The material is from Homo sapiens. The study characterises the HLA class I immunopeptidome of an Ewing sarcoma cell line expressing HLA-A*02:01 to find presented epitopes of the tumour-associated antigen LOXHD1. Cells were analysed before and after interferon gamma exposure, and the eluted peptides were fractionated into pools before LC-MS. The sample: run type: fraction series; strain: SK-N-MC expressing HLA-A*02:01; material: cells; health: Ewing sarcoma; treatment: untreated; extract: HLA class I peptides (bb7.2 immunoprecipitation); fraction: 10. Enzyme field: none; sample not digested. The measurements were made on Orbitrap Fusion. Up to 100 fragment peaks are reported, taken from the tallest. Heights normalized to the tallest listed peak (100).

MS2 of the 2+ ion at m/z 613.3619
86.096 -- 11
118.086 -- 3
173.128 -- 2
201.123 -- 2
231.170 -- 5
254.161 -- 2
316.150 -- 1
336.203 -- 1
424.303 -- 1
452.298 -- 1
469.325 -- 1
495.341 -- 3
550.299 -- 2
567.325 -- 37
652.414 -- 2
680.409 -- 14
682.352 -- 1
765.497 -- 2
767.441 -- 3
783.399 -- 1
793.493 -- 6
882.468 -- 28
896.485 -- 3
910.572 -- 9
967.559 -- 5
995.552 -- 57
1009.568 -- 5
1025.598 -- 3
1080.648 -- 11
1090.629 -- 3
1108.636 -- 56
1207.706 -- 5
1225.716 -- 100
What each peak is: imm(L/I) 86.096; y1 118.086; a2 173.128; b2 201.123; y2 231.170; internal-PR 254.161; b3 316.150; internal-PRVV 452.298; internal-PRVVD 567.325; internal-PRVVDL 680.409; b7 767.441; b8 882.468; y8 910.572; a9 967.559; b9 995.552; y9 1025.598; b10-H2O 1090.629; b10 1108.636; precursor 1225.716
Peptide matches:
1. VTDPRVVDLLV, 0.99
Monoisotopic mass: 1224.7078 Da | Share of listed intensity explained: 88% | Cleavages seen: 6 of 10 | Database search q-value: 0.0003 | Species: Homo sapiens